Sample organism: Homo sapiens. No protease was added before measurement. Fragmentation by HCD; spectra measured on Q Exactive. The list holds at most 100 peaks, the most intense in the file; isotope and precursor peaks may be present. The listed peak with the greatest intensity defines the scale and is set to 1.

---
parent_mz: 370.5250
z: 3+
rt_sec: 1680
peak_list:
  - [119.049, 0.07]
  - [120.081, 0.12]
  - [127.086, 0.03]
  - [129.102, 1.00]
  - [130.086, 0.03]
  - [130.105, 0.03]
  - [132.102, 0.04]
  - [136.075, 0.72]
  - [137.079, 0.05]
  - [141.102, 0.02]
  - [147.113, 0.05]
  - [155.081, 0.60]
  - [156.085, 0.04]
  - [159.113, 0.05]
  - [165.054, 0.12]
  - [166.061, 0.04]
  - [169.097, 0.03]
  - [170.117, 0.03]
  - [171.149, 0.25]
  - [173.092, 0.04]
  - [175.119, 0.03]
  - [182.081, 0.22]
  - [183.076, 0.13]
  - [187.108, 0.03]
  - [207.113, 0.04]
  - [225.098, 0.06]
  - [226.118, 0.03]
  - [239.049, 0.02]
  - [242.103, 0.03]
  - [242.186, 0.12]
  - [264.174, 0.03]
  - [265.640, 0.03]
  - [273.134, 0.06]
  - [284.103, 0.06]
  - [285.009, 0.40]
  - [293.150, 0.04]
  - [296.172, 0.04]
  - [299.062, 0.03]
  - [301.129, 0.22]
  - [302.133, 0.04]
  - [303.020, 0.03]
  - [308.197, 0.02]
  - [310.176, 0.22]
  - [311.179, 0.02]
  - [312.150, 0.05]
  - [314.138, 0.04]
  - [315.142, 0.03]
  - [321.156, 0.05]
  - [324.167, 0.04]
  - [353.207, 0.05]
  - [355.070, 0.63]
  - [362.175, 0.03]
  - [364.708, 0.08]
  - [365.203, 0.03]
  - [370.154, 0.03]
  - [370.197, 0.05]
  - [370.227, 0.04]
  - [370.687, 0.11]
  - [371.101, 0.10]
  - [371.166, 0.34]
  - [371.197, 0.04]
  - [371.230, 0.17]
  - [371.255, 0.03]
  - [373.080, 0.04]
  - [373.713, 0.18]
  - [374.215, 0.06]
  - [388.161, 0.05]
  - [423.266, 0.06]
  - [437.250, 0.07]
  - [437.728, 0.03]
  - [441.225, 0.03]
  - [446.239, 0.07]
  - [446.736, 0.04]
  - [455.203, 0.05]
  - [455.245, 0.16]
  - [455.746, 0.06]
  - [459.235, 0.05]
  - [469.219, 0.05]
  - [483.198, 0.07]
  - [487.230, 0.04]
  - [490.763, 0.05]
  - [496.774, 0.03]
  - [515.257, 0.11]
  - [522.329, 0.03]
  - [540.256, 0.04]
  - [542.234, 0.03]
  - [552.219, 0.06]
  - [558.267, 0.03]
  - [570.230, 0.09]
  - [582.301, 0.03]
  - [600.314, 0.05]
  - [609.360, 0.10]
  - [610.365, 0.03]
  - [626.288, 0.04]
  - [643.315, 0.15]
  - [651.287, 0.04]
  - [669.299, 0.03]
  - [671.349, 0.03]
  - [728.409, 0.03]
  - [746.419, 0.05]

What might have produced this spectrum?
1) EAYHSVIKY	99%

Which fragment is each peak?
136.075: immonium Y
182.081: y1
310.176: y2
373.713: y6++
455.245: y7++
183.076: b2-H2O
609.360: y5
570.230: b5-H2O
364.708: y6-H2O++
446.239: y7-H2O++
483.198: b4-H2O
437.250: int HSVI
455.746: y7++ M+1
374.215: y6++ M+1
746.419: y6
490.763: y8++
137.079: immonium Y M+1
388.161: int YHS
487.230: int YHSV
293.150: y2-NH3
324.167: int HSV
173.092: a2
365.203: y6-NH3++
370.154: int YHS-H2O
610.365: y5 M+1
669.299: b6-H2O
728.409: y6-H2O
242.103: b4-H2O++
522.329: y4
311.179: y2 M+1

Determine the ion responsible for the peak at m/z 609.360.
The annotation at m/z 609.360 is y5, which stands for the last 5 residues (SVIKY), charge 1+.